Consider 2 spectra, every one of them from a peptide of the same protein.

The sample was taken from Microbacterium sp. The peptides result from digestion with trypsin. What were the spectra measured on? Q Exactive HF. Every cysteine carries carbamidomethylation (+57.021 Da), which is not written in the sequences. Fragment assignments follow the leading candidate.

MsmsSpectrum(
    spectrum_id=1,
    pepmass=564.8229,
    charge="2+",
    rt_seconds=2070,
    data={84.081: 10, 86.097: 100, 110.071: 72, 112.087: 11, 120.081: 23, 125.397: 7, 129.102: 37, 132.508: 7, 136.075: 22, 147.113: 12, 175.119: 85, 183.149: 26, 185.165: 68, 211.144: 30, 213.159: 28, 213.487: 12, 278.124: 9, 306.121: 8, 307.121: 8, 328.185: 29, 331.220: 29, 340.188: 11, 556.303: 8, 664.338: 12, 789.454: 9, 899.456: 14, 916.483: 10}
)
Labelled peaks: {"86.097": "imm(L/I)", "112.087": "imm(R-NH3)", "175.119": "y1", "185.165": "a2", "213.159": "b2", "328.185": "b3", "331.220": "y2", "899.456": "y7-NH3", "916.483": "y7"}
Peptide: VIDIDLERR
Reliability: 0.99

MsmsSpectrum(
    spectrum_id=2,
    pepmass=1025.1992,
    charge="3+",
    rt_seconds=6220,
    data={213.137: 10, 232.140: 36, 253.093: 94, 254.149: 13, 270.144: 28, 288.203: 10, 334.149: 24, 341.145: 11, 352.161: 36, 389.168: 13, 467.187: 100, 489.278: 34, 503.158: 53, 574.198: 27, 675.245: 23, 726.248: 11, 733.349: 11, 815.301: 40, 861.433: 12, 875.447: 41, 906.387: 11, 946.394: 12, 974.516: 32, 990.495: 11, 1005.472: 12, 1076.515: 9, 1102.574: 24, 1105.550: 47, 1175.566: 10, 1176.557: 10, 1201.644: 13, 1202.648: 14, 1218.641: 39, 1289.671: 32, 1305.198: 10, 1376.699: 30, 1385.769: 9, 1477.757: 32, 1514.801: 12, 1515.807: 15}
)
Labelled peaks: {"232.140": "y2", "253.093": "b2", "334.149": "b3-H2O", "341.145": "int(PNE)", "352.161": "b3", "467.187": "b4", "489.278": "y4", "733.349": "y6", "861.433": "y7", "906.387": "b8", "1005.472": "b9", "1076.515": "b10", "1102.574": "y9", "1175.566": "b11", "1201.644": "y10", "1202.648": "y10 isotope", "1385.769": "y12", "1514.801": "y13", "1515.807": "y13 isotope"}
Peptide: HDVDPNEVVAVGDLVEALVLQKEDKEGR
Reliability: 0.99

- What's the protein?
  30S ribosomal protein S1 (rpsA, A0ACD4B9M4, Microbacterium maritypicum).

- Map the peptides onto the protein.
  HDVDPNEVVAVGDLVEALVLQKEDKEGR (74-101), VIDIDLERR (350-358).

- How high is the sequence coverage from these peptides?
  Together they cover 37 out of 484 residues (8%).